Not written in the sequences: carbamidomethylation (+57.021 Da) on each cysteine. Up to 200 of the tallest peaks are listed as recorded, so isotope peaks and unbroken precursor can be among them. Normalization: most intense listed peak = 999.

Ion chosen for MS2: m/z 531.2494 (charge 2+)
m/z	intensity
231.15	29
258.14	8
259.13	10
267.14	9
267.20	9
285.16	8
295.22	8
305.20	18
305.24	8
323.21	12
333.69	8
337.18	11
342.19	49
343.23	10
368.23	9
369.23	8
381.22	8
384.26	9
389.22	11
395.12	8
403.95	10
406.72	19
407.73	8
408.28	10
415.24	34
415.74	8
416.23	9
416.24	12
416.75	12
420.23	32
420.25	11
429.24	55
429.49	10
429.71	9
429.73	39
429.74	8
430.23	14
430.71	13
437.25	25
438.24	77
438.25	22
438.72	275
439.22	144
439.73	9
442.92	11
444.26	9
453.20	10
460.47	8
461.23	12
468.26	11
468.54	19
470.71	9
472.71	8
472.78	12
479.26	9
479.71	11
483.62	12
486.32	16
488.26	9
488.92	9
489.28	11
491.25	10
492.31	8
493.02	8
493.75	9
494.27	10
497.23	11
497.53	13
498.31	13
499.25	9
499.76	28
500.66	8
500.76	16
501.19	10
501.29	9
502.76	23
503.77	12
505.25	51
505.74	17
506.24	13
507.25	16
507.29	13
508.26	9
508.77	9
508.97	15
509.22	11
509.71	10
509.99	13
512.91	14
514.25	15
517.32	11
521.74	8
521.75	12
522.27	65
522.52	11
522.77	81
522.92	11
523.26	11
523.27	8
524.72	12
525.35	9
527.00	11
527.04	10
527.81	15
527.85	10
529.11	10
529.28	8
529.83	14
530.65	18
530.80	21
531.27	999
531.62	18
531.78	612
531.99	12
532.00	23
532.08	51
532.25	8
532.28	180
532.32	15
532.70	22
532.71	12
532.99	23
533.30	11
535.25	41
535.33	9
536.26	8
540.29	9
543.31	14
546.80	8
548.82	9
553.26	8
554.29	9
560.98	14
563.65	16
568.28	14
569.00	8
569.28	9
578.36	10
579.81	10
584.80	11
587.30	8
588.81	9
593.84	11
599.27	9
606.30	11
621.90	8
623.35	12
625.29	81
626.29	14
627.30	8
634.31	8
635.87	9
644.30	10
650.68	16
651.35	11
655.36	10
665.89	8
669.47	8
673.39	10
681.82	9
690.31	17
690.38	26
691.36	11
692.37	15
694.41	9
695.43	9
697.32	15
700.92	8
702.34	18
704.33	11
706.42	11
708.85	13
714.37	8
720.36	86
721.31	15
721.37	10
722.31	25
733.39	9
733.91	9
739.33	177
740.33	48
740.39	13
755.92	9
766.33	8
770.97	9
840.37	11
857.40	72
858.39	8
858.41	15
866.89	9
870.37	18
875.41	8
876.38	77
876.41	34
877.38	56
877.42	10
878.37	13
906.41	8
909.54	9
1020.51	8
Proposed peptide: GKHNGPEHW, confident
Modified residues: none; Chemical formula: C47H64N16O13; Calculated monoisotopic mass: 1060.4839 Da; Precursor error: +0.3 ppm; Backbone bonds with an ion: 7 of 8; Precursor neutral mass: 1060.484 Da
Peak assignments: y(7)^2+ = 438.72, y(6) = 739.33, b(7) = 720.36, y(5) = 625.29, y(7) = 876.38, b(8) = 857.40, precursor-H2O^2+ = 522.27, b(8)^2+ = 429.24, y(2) = 342.19, y(6) isotope = 740.33, b(4)-NH3 = 420.23, b(4) = 437.25, y(6)-NH3 = 722.31, y(8)^2+ = 502.76, b(3)-H2O = 305.20, b(7) isotope = 721.31, y(5) isotope = 626.29, y(4) = 568.28, b(3) = 323.21, b(5) = 494.27, a(3) = 295.22, b(8) isotope = 858.39

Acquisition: The sample was taken from Homo sapiens. Retina homogenised, reduced/alkylated, in-solution digestion with trypsin, chymotrypsin or LysC+AspN; Evosep One C18 (30 samples/day), timsTOF Pro 2, positive mode dda-PASEF. The sample: material: neural retina; clinical group: healthy (no visual impairment). Enzymatic digestion was performed using chymotrypsin. Spectra from timsTOF Pro 2. Low-resolution MS/MS; allow 0.5 m/z on fragment masses.